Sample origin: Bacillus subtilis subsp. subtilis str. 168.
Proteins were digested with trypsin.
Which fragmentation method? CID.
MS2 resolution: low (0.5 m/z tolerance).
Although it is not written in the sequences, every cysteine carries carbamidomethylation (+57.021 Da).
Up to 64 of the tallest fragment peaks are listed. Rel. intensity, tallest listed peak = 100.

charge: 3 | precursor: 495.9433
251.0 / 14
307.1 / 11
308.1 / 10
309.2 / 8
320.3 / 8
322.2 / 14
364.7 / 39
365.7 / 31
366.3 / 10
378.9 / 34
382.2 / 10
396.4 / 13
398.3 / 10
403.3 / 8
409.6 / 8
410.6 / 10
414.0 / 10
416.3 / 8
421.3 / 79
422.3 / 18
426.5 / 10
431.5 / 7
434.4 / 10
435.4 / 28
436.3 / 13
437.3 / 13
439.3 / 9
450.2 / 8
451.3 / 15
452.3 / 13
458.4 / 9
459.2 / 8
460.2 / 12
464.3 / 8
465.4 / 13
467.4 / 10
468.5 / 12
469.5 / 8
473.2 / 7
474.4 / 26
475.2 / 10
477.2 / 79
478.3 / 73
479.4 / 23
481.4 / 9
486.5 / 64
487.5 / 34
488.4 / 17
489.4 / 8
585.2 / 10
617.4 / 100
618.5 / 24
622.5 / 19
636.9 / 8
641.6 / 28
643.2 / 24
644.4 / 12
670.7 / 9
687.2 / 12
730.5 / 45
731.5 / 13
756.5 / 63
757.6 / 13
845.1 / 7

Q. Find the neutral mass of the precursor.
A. Using (m/z − 1.00728) × 3, the mass is 1484.808 Da.

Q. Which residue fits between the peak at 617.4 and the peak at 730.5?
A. Gap 113.1: leucine or isoleucine (L/I), residue mass 113.1.

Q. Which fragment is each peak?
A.
y5: 617.4
y6: 730.5
y10(2+): 622.5
y11(2+): 687.2
b5(2+): 322.2
b6: 756.5
b6(2+): 378.9
b7(2+): 435.4
b11(2+): 670.7
b3-NH3: 382.2
b7-H2O(2+): 426.5
y5 isotope: 618.5
y6 isotope: 731.5
b6 isotope: 757.6

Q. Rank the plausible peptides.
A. LERDELIEELVK, probability 0.99